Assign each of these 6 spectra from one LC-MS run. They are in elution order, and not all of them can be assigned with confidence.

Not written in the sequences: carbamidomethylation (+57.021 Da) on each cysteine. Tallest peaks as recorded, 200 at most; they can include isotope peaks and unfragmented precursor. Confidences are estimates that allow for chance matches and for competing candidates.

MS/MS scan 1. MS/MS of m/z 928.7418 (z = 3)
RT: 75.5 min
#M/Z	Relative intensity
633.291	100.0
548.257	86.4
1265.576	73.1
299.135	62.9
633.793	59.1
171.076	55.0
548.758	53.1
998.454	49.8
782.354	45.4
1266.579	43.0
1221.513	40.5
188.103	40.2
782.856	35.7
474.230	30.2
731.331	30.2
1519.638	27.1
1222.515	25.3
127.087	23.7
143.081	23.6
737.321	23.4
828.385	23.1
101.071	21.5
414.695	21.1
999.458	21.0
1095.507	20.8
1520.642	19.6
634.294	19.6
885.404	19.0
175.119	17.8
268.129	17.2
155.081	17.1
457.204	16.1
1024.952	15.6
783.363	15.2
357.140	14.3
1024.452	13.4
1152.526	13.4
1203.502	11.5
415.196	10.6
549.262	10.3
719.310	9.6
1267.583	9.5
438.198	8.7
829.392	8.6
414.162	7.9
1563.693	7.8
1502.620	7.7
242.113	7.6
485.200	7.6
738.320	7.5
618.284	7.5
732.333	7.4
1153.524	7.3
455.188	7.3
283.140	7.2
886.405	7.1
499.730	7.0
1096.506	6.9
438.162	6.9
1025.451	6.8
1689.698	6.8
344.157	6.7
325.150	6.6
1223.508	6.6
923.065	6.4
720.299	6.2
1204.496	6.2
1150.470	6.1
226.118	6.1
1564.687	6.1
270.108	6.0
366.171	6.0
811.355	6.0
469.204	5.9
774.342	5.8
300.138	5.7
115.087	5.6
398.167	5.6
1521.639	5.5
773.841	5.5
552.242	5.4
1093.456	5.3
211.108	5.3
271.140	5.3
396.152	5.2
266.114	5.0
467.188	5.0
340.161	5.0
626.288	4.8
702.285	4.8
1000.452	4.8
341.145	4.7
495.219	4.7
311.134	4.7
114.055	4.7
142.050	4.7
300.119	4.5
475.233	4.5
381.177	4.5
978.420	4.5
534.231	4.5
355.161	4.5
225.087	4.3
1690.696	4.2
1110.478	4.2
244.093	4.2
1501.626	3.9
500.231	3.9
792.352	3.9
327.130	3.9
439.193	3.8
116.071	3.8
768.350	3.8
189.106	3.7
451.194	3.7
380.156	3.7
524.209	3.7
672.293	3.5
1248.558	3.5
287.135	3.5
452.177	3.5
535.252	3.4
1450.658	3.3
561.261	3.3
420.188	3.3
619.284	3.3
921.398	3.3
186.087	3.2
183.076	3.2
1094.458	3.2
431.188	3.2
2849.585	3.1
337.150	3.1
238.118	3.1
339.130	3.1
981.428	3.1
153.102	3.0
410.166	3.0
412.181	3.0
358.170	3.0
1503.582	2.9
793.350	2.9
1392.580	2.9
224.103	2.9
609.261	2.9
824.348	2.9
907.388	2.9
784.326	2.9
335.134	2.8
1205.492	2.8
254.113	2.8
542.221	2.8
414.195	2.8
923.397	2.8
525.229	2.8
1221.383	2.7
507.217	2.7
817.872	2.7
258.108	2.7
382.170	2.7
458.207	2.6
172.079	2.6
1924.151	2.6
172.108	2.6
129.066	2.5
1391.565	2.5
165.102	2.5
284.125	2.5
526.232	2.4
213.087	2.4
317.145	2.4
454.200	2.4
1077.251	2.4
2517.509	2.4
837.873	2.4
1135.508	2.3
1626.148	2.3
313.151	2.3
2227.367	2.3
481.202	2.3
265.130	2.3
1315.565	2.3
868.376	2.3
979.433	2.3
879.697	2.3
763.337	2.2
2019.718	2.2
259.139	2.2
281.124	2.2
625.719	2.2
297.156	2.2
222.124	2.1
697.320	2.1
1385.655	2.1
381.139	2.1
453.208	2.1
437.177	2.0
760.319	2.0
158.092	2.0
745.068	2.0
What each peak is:
y1	175.119
y4	474.230
y5	561.261
y6	618.284
y7	731.331
y7²⁺	366.171
y8	828.385
y8²⁺	414.695
y9	885.404
y10	998.454
y10²⁺	499.730
y11	1095.507
y11²⁺	548.257
y12	1152.526
y13	1265.576
y13²⁺	633.291
y14²⁺	697.320
y15	1450.658
y16	1563.693
y16²⁺	782.354
y17²⁺	817.872
y22²⁺	1024.452
y28²⁺	1315.565
b2	155.081
b3	283.140
b4	340.161
b6	552.242
b7	609.261
b8	737.321
b10	907.388
b11	978.420
b12	1093.456
b13	1150.470
b14	1221.513
b17	1519.638
b19	1689.698
y1-NH3	158.092
y2-NH3	287.135
y3-NH3	344.157
y4-NH3	457.204
y8-NH3	811.355
y9-NH3	868.376
y10-NH3	981.428
y12-NH3	1135.508
y13-NH3	1248.558
y16-NH3²⁺	773.841
y18-NH3²⁺	837.873
b3-H2O	265.130
b3-NH3	266.114
b5-NH3	420.188
b6-H2O	534.231
b8-H2O	719.310
b8-NH3	720.299
b14-H2O	1203.502
b17-H2O	1501.626
b17-NH3	1502.620
a2	127.087
p-NH3³⁺	923.065
internal GA	129.066
internal P[Oxidation]G-CO	143.081
internal P[Oxidation]G	171.076
internal QG	186.087
internal PP[Oxidation]	211.108
internal PD	213.087
internal PQ	226.118
internal QP[Oxidation]	242.113
internal GAD	244.093
internal P[Oxidation]GS	258.108
internal P[Oxidation]GP	268.129
internal GPD	270.108
internal GQP[Oxidation]	299.135
internal P[Oxidation]GE	300.119
internal GPP[Oxidation]G	325.150
internal GPDG	327.130
internal PP[Oxidation]GS	355.161
internal P[Oxidation]GAD	357.140
internal P[Oxidation]GPP[Oxidation]	381.177
internal QGPD	398.167
internal P[Oxidation]GQP[Oxidation]	412.181
internal DGQP[Oxidation]	414.162
internal P[Oxidation]GPP[Oxidation]G	438.198
internal P[Oxidation]GQP[Oxidation]G	469.204
internal P[Oxidation]GADGA	485.200
internal PQGPD	495.219
internal P[Oxidation]GPP[Oxidation]GS	525.229
internal P[Oxidation]GPP[Oxidation]GP	535.252
imm(Q)	101.071
internal P[Oxidation]G+i	172.079
internal GQP[Oxidation]+i	300.138
y8²⁺+i	415.196
y4-NH3+i	458.207
y4+i	475.233
y10²⁺+i	500.231
y11²⁺+i	548.758
y11²⁺+2i	549.262
y6+i	619.284
y13²⁺+i	633.793
y13²⁺+2i	634.294
y7+i	732.333
b8+i	738.320
y16-NH3²⁺+i	774.342
y16²⁺+i	782.856
y16²⁺+2i	783.363
y8+i	829.392
y9+i	886.405
p-NH3³⁺+i	923.397
y10+i	999.458
y10+2i	1000.452
y22²⁺+i	1024.952
y22²⁺+2i	1025.451
b12+i	1094.458
y11+i	1096.506
y12+i	1153.524
b14-H2O+i	1204.496
b14-H2O+2i	1205.492
b14+i	1222.515
b14+2i	1223.508
y13+i	1266.579
y13+2i	1267.583
b17+i	1520.642
b17+2i	1521.639
y16+i	1564.687
b19+i	1690.696
Proposed sequence: GPQGPDGQP[Oxidation]GADGAP[Oxidation]GQP[Oxidation]GPP[Oxidation]GPP[Oxidation]GSP[Oxidation]GER (70%)

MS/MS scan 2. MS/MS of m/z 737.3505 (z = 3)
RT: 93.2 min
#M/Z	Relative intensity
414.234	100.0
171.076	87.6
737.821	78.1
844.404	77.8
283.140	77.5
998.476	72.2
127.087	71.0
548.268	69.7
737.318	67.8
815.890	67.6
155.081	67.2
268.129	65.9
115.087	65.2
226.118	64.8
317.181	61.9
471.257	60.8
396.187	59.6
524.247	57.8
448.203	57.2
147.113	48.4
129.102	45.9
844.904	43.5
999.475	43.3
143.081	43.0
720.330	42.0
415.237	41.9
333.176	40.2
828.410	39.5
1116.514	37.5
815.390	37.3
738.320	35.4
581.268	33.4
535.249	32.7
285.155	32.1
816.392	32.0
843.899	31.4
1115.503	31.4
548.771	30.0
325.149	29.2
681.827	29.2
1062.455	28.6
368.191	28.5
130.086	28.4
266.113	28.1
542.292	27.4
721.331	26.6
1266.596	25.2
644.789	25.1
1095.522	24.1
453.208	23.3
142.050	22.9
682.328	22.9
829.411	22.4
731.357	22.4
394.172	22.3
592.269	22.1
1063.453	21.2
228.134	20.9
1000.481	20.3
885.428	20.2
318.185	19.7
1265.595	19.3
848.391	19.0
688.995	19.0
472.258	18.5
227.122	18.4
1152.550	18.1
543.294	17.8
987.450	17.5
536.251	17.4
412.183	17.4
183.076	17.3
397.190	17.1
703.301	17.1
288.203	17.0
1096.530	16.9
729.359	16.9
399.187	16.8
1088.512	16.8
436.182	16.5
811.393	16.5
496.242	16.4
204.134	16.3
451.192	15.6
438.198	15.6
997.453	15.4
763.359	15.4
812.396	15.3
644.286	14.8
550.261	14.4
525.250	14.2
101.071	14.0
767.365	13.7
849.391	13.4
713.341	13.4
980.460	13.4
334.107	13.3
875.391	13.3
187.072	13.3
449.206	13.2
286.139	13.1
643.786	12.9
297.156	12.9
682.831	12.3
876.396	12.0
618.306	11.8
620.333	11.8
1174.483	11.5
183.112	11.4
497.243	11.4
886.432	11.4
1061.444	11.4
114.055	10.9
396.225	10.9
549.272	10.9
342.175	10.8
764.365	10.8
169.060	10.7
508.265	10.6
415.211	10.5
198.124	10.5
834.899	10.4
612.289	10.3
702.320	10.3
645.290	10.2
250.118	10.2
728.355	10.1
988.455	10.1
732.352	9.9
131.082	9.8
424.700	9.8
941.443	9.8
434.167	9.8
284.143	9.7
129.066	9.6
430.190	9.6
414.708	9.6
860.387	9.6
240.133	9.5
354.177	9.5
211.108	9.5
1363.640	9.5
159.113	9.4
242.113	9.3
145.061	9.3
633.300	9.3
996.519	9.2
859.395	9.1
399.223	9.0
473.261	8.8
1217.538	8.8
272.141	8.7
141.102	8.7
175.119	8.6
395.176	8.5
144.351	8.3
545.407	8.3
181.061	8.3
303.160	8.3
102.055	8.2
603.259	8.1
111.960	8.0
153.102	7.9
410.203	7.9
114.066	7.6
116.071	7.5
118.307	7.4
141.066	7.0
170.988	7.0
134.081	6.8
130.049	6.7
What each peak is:
y1	147.113
y3	333.176
y4	448.203
y6	618.306
y7	731.357
y8	828.410
y8²⁺	414.708
y9	885.428
y10	998.476
y11	1095.522
y11²⁺	548.268
y12	1152.550
y13	1265.595
y13²⁺	633.300
y14²⁺	681.827
y17²⁺	815.390
y18²⁺	843.899
b2	129.066
b3	226.118
b4	283.140
b5	396.187
b6	524.247
b7	581.268
b10	848.391
b13	1115.503
y1-H2O	129.102
y1-NH3	130.086
y4-H2O	430.190
y5-H2O²⁺	272.141
y7-H2O	713.341
y10-H2O	980.460
y18-H2O²⁺	834.899
a2	101.071
a3	198.124
a5	368.191
internal PGP[Oxidation]	268.129
internal GLD	286.139
internal GPP[Oxidation]G	325.149
internal P[Oxidation]GLD	399.187
internal P[Oxidation]GPP[Oxidation]G	438.198
internal PGP[Oxidation]QG	453.208
internal PP[Oxidation]GLD	496.242
internal PP[Oxidation]GPP[Oxidation]G	535.249
internal PGP[Oxidation]QGP	550.261
imm(E)	102.055
b3+i	227.122
b4+i	284.143
b5+i	397.190
y4+i	449.206
internal PP[Oxidation]GLD+i	497.243
b6+i	525.250
internal PP[Oxidation]GPP[Oxidation]G+i	536.251
y11²⁺+i	548.771
y11²⁺+2i	549.272
y14²⁺+i	682.328
y14²⁺+2i	682.831
y17²⁺+i	815.890
y17²⁺+2i	816.392
y8+i	829.411
b10+i	849.391
y9+i	886.432
y10+i	999.475
y10+2i	1000.481
y11+i	1096.530
b13+i	1116.514
y13+i	1266.596
Proposed sequence: GAPGP[Oxidation]QGPP[Oxidation]GPP[Oxidation]GPP[Oxidation]GPP[Oxidation]GLDGEK (70%)

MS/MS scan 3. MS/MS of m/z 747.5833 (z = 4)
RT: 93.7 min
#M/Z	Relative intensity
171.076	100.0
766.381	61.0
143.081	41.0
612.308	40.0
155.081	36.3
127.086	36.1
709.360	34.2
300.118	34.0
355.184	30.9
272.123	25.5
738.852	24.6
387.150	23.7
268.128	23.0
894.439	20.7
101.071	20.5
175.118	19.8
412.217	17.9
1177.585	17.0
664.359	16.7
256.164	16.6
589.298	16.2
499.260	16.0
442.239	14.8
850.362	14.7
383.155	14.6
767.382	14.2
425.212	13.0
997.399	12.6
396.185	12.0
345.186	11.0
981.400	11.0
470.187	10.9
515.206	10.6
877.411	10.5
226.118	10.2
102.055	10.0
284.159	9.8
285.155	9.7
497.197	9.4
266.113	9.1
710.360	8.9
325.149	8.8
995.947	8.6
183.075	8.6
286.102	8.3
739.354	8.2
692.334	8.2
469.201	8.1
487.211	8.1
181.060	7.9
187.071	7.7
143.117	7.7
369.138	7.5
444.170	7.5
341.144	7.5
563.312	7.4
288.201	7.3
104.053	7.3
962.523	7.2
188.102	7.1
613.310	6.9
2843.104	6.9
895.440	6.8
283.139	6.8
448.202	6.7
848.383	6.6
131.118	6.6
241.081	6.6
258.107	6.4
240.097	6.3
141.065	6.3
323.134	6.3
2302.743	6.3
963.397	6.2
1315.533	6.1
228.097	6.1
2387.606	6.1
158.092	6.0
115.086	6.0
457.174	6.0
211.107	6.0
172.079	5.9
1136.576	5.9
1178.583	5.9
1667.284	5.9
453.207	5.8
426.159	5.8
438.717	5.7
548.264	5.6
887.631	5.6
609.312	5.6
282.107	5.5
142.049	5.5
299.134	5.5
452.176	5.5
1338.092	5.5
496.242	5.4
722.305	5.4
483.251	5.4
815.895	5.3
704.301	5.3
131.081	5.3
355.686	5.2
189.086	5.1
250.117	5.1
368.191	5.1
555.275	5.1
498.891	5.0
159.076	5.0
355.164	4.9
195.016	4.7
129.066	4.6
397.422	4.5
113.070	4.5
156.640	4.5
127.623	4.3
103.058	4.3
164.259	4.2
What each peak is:
y1	175.118
y3	345.186
y4	442.239
y5	499.260
y6	612.308
y7	709.360
y7²⁺	355.184
y8	766.381
y9	894.439
y12	1177.585
y12²⁺	589.298
y15²⁺	738.852
y21²⁺	995.947
b2	155.081
b3	283.139
b8	722.305
b10	850.362
b11	997.399
y1-NH3	158.092
y4-NH3	425.212
y7-NH3	692.334
y9-NH3	877.411
b3-NH3	266.113
b4-NH3	323.134
b8-H2O	704.301
a2	127.086
internal GPP[Oxidation]	268.128
internal P[Oxidation]GT	272.123
internal P[Oxidation]GE-H2O	282.107
internal P[Oxidation]GI	284.159
internal P[Oxidation]GD	286.102
internal GAP[Oxidation]G	299.134
internal P[Oxidation]GE	300.118
internal GPP[Oxidation]G	325.149
internal PP[Oxidation]GD	383.155
internal P[Oxidation]GTD	387.150
internal QGPP[Oxidation]	396.185
internal P[Oxidation]GIQ	412.217
internal P[Oxidation]GTDG	444.170
internal P[Oxidation]GEP[Oxidation]G	470.187
internal P[Oxidation]GTDGA	515.206
imm(Q)	101.071
imm(E)	102.055
imm(M)	104.053
y7²⁺+i	355.686
y6+i	613.310
y7+i	710.360
y15²⁺+i	739.354
y8+i	767.382
y9+i	895.440
y12+i	1178.583
Proposed sequence: GPQGPP[Oxidation]GDAGM[Oxidation]P[Oxidation]GTDGAP[Oxidation]GEP[Oxidation]GIQGPP[Oxidation]GPP[Oxidation]GR (55%) / GPQGP[Oxidation]PGDAGM[Oxidation]P[Oxidation]GTDGAP[Oxidation]GEP[Oxidation]GIQGPP[Oxidation]GPP[Oxidation]GR (20%)
Too few site-determining ions to place the modification firmly.

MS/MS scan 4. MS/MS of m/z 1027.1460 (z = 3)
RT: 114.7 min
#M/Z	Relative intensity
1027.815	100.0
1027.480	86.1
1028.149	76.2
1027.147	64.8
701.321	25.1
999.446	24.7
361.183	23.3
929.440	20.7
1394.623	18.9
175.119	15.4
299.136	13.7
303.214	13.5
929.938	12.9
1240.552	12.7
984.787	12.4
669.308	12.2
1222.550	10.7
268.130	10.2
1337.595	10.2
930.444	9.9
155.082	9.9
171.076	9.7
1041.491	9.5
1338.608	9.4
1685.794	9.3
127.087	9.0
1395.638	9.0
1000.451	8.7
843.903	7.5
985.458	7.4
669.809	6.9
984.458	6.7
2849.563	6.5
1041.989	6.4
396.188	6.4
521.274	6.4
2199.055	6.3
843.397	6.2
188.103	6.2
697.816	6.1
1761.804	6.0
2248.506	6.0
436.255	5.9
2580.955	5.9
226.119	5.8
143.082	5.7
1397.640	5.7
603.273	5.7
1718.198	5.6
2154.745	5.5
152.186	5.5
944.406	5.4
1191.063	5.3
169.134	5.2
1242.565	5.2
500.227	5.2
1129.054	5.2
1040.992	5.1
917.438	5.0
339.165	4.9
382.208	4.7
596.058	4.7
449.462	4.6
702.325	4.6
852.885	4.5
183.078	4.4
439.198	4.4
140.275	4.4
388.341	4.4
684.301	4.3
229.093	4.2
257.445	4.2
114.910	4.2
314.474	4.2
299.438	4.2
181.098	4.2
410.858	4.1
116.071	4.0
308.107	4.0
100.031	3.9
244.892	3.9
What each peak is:
y1	175.119
y3	361.183
y3²⁺	181.098
y7	701.321
y10	999.446
y10²⁺	500.227
y13	1240.552
y14	1337.595
y14²⁺	669.308
y15	1394.623
y15²⁺	697.816
y20²⁺	929.440
b3	226.119
b4	339.165
b5	396.188
b14	1222.550
b19	1685.794
b19²⁺	843.397
b24²⁺	1040.992
y7-NH3	684.301
y22-H2O²⁺	984.458
y23-H2O²⁺	1041.491
b6-NH3²⁺	268.130
b14-NH3²⁺	603.273
p³⁺	1027.147
internal GP-CO	127.087
internal P[Oxidation]G-CO	143.082
internal GP	155.082
internal P[Oxidation]G	171.076
internal P[Oxidation]GQ	299.136
internal PP[Oxidation]GPVG	521.274
y14²⁺+i	669.809
y7+i	702.325
b19²⁺+i	843.903
y20²⁺+i	929.938
y20²⁺+2i	930.444
y10+i	1000.451
p³⁺+i	1027.480
p³⁺+2i	1027.815
p³⁺+3i	1028.149
y23-H2O²⁺+i	1041.989
y14+i	1338.608
y15+i	1395.638
Proposed sequence: AGPP[Oxidation]GRP[Oxidation]GNSGNAGPP[Oxidation]GPVGPP[Oxidation]GAP[Oxidation]GQPGADGER (35%)

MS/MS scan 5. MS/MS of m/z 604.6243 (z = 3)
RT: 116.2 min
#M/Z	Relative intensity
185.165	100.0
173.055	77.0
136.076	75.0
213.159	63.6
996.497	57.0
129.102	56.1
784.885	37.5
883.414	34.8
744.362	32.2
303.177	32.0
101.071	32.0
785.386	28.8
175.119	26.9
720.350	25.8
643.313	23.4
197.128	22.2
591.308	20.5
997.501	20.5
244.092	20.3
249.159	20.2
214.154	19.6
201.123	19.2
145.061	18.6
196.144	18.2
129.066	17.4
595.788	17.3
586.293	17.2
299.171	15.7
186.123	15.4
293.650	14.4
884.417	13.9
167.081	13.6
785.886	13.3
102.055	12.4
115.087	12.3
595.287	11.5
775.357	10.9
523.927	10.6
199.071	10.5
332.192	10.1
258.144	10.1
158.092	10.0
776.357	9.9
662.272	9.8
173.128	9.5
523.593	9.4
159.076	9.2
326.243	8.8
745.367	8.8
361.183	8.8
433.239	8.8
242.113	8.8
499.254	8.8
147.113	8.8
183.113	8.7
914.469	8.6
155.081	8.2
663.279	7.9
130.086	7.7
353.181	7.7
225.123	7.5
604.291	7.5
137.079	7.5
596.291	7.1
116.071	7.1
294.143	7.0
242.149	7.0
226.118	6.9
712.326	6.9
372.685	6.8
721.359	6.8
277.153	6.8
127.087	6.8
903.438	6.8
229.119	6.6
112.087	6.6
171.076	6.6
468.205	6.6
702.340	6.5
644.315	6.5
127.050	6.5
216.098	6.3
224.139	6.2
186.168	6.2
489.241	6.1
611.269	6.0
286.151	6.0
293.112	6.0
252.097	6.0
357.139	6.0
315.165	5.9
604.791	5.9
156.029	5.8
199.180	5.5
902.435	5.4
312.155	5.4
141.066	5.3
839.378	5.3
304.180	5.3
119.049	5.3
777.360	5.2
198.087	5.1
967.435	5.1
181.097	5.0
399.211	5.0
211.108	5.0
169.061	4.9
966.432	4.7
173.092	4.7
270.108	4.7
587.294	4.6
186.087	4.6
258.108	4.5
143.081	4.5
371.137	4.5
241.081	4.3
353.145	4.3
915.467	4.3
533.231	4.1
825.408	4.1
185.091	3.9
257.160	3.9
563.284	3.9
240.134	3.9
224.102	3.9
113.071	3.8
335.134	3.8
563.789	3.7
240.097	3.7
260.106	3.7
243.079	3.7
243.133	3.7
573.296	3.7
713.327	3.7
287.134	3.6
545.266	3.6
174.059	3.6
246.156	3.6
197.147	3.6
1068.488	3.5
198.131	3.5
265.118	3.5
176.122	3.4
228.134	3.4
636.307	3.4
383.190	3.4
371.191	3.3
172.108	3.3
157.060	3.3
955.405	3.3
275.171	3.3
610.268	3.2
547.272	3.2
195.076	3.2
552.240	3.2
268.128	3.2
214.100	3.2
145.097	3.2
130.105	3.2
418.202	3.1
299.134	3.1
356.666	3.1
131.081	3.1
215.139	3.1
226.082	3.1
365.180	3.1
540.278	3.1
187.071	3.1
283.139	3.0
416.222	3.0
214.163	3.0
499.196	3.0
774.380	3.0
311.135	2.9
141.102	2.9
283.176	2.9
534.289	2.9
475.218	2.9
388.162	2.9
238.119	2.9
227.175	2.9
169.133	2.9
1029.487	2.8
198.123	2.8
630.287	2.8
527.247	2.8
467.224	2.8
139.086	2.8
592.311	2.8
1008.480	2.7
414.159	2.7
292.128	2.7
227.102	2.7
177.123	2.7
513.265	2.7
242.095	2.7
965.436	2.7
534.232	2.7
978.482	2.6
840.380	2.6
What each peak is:
y1	175.119
y3	361.183
y3²⁺	181.097
y4	489.241
y5	586.293
y5²⁺	293.650
y6	643.313
y7	744.362
y7²⁺	372.685
y9	914.469
y10	1029.487
y16²⁺	784.885
y16³⁺	523.593
y17³⁺	547.272
b2	173.055
b3	244.092
b4	357.139
b5	414.159
b11	955.405
b12	1068.488
y1-NH3	158.092
y2-H2O	286.151
y2-NH3	287.134
b3-H2O	226.082
a2	145.061
a3	216.098
internal GAP[Oxidation]	242.113
internal GPQ	283.139
internal GKP	283.176
internal GAP[Oxidation]G	299.134
internal P[Oxidation]GK	299.171
internal PGSDGI	527.247
internal P[Oxidation]GKPGS	540.278
imm(Q)	101.071
imm(E)	102.055
imm(R-NH3)	112.087
b2+i	174.059
y1+i	176.122
y16³⁺+i	523.927
y5+i	587.294
y6+i	644.315
y7+i	745.367
y16²⁺+i	785.386
y16²⁺+2i	785.886
y9+i	915.467
Proposed sequence: DGAP[Oxidation]GKPGSDGITGPQGER (45%) / DGAPGKP[Oxidation]GSDGITGPQGER (25%)
Too few site-determining ions to place the modification firmly.

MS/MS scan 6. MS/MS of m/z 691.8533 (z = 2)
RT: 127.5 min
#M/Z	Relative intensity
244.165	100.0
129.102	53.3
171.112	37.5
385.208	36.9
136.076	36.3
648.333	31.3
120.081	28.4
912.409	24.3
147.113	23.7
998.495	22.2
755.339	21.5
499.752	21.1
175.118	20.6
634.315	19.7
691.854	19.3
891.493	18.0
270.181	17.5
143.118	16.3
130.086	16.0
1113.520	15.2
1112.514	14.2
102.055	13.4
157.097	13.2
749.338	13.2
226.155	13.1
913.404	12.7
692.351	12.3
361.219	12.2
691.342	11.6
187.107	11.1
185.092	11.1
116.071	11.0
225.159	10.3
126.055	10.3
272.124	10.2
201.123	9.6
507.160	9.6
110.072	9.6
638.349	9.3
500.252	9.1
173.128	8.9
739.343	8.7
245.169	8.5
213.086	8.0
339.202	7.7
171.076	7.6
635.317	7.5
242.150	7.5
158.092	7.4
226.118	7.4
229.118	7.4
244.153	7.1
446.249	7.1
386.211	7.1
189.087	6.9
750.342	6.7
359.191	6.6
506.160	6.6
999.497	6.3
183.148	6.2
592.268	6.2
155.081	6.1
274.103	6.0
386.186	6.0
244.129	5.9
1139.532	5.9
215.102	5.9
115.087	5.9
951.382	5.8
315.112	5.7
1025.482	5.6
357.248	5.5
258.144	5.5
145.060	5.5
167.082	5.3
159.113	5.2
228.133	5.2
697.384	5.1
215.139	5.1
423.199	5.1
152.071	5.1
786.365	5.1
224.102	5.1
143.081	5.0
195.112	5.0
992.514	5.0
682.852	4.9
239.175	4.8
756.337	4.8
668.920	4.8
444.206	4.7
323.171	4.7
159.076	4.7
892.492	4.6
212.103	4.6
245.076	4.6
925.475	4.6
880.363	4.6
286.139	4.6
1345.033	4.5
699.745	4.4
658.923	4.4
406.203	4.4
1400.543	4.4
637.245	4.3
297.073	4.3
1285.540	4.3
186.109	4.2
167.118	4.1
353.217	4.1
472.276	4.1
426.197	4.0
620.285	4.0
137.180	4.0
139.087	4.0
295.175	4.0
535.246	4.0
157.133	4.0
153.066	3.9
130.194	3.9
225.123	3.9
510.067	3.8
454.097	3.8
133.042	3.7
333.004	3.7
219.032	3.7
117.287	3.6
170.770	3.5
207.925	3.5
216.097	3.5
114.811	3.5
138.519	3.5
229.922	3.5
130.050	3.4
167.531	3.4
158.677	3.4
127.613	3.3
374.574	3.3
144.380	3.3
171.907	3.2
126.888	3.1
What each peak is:
y1	147.113
y2	244.165
y3	359.191
y4	472.276
y9	998.495
y9²⁺	499.752
y10	1113.520
b2	171.112
b3	270.181
b4	385.208
b7	755.339
b11	1139.532
y1-H2O	129.102
y1-NH3	130.086
y2-H2O	226.155
y7-NH3²⁺	386.186
a2	143.118
p-H2O²⁺	682.852
p²⁺	691.854
internal GVD	272.124
internal PCG	315.112
imm(C(cam))	133.042
y2+i	245.169
b4+i	386.211
y9²⁺+i	500.252
p²⁺+i	692.351
b7+i	756.337
y9+i	999.497
Proposed sequence: LGVDP[Oxidation]PCGVLDPK (35%) / LGVDPP[Oxidation]CGVLDPK (35%)
Too few site-determining ions to place the modification firmly.

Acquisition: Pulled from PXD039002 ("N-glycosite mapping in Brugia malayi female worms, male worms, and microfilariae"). In terms of species, the sample is from Brugia malayi. Worm lysis in SDS/DTT, FASP trypsin digestion, optional Fbs1-GYR N-glycopeptide enrichment, PNGase F deglycosylation in 18O water; nanoLC C18 (Aurora 25 cm) 180 min gradient, Q Exactive, top-10 stepped-energy HCD, technical triplicates. Sample conditions: material: whole worms; time: adult male; treatment: PNGase F deglycosylation in 18O water; extract: total tryptic peptides (no enrichment). Cleaved with trypsin. For these measurements the instrument was Q Exactive.